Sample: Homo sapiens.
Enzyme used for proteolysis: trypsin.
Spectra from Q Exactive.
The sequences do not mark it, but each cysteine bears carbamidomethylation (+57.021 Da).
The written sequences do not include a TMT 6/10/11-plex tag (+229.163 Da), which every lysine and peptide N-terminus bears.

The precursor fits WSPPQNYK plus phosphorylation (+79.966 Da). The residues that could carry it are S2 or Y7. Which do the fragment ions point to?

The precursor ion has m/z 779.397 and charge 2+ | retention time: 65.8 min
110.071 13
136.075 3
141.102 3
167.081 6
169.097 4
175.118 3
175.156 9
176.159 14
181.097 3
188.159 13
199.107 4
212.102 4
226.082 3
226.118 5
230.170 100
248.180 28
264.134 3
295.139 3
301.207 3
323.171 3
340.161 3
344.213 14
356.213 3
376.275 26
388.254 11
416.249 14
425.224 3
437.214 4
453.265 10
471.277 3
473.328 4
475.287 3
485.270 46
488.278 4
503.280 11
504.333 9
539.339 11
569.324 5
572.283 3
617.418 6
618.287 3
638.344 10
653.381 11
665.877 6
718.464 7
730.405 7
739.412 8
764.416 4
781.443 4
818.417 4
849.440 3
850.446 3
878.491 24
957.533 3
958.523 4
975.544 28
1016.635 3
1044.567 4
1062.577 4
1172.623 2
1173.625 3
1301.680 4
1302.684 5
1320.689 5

WS(ph)PPQNYK, modified at S2. When tested against y2 at 539.339, y5 at 878.491 and y6 at 975.544, the placement at S2 holds and the placement at Y7 does not.

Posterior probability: 99%
Peaks accounted for: 230.170 is intact tag; 485.270 is b2-98; 975.544 is y6; 376.275 is y1; 878.491 is y5; 416.249 is b1; 539.339 is y2; 653.381 is y3; 388.254 is a1; 730.405 is parent-98^2; 1044.567 is y7-98; 781.443 is y4; 488.278 is y6^2; 764.416 is y4-17; 958.523 is y6-17; 437.214 is int. PPQN; 136.075 is immonium Y; 340.161 is int. PQN; 323.171 is int. PPQ